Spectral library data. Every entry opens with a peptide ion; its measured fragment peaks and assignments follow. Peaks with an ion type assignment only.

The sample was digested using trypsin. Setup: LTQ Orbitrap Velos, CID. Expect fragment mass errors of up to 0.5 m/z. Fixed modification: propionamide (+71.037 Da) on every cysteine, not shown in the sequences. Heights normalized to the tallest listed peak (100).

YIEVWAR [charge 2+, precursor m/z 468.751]
175.16 = 4% = y1+ | 229.13 = 2% = y2-NH3+ | 246.13 = 3% = y2+ | 249.11 = 34% = a2+ | 277.14 = 22% = b2+ | 406.22 = 9% = b3+ |
407.25 = 2% = b3+ isotope | 432.25 = 14% = y3+ | 433.25 = 3% = y3+ isotope | 460.22 = 32% = precursor-H2O++ | 505.26 = 6% = b4+ | 531.38 = 14% = y4+ |
532.33 = 3% = y4+ isotope | 660.43 = 100% = y5+ | 661.40 = 13% = y5+ isotope | 773.50 = 2% = y6+
Confidence: high, 99%

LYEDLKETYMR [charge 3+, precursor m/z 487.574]
249.11 = 12% = a2+ | 277.10 = 7% = b2+ | 469.25 = 3% = y3+ | 470.82 = 32% = y7++ | 521.27 = 5% = b4+ | 522.35 = 1% = b4+ isotope |
528.39 = 8% = y8++ | 570.18 = 2% = y4+ | 583.97 = 17% = y9-H2O++ | 592.96 = 100% = y9++ | 634.26 = 1% = b5+ | 674.51 = 39% = y10++ |
699.40 = 3% = y5+
Confidence: high, 99%

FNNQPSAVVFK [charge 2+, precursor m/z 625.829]
245.08 = 2% = b2-NH3+ | 262.12 = 9% = b2+ | 294.15 = 6% = y2+ | 359.15 = 3% = b3-NH3+ | 376.14 = 5% = b3+ | 393.22 = 14% = y3+ |
487.24 = 11% = b4-NH3+ | 492.38 = 5% = y4+ | 493.34 = 2% = y4+ isotope | 504.26 = 33% = b4+ | 505.30 = 5% = b4+ isotope | 552.36 = 5% = y10++ |
563.40 = 3% = y5+ | 617.19 = 19% = precursor-H2O++ | 650.51 = 2% = y6+ | 747.51 = 100% = y7+ | 748.47 = 28% = y7+ isotope | 841.44 = 3% = b8-NH3+ |
875.53 = 10% = y8+ | 876.56 = 3% = y8+ isotope | 940.41 = 6% = b9-NH3+ | 957.45 = 4% = b9+ | 958.48 = 2% = b9+ isotope | 989.61 = 15% = y9+ |
990.68 = 6% = y9+ isotope | 1087.62 = 2% = b10-NH3+ | 1104.63 = 2% = b10+
Confidence: high, 99%

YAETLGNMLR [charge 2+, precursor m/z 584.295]
207.03 = 5% = a2+ | 235.12 = 7% = b2+ | 288.15 = 4% = y2+ | 364.19 = 7% = b3+ | 419.24 = 4% = y3+ | 447.25 = 2% = b4-H2O+ |
465.14 = 7% = b4+ | 466.17 = 2% = b4+ isotope | 533.30 = 7% = y4+ | 550.32 = 7% = a5+ | 560.24 = 25% = b5-H2O+ | 574.94 = 100% = precursor-H2O++ |
590.34 = 24% = y5+ | 591.34 = 2% = y5+ isotope | 635.26 = 2% = b6+ | 703.41 = 15% = y6+ | 804.45 = 20% = y7+ | 880.37 = 2% = b8+ |
933.50 = 21% = y8+ | 993.40 = 2% = b9+
Confidence: high, 99%

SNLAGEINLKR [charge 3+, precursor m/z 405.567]
185.05 = 2% = b2-NH3+ | 202.05 = 18% = b2+ | 315.17 = 12% = b3+ | 322.31 = 8% = y5++ | 369.21 = 14% = b4-NH3+ | 370.19 = 2% = b4-NH3+ isotope |
386.32 = 7% = b4+ | 415.41 = 86% = y7++ | 450.92 = 95% = y8++ | 507.48 = 100% = y9++ | 564.42 = 5% = y10++
Confidence: high, 99%